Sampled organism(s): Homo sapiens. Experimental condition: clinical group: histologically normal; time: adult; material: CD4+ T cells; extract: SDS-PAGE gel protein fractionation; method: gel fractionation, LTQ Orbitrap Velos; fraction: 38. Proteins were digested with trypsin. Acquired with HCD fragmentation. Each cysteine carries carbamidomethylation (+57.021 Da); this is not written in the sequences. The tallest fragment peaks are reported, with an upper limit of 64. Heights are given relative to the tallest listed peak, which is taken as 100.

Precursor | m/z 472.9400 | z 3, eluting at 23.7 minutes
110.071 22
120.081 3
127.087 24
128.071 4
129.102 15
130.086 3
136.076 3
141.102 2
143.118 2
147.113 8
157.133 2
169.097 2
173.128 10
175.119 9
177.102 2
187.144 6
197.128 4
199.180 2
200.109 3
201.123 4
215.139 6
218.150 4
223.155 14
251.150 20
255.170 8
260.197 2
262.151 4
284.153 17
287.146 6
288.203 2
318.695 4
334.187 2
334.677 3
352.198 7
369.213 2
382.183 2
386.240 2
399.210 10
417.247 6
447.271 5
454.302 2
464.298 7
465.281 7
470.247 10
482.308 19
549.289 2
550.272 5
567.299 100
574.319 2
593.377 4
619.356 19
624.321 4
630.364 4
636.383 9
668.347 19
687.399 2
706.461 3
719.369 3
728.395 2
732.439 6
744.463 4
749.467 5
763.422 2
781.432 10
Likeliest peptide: HLTIK(+43.01)LTPAHSR
Match confidence: very strong, 99%
Mods: carbamylation on K5
Calculated monoisotopic mass: 1415.7997 Da
Precursor error: -1.1 ppm
Residues whose order the peaks leave open: H1-L2
Peaks accounted for:
mz,ion
175.12,y1
262.15,y2
399.21,y3
200.11,y3^2
470.25,y4
567.30,y5
284.15,y5^2
668.35,y6
334.68,y6^2
781.43,y7
251.15,b2
352.20,b3
465.28,b4
636.38,b5
318.70,b5^2
749.47,b6
382.18,y3-NH3
549.29,y5-H2O
550.27,y5-NH3
763.42,y7-H2O
334.19,b3-H2O
447.27,b4-H2O
619.36,b5-NH3
732.44,b6-NH3
417.25,b7-NH3^2
223.16,a2
141.10,PA-CO internal
169.10,PA internal
187.14,LT-CO internal
197.13,LT-H2O internal
215.14,LT internal
386.24,TIK(+43.01) internal
110.07,immonium H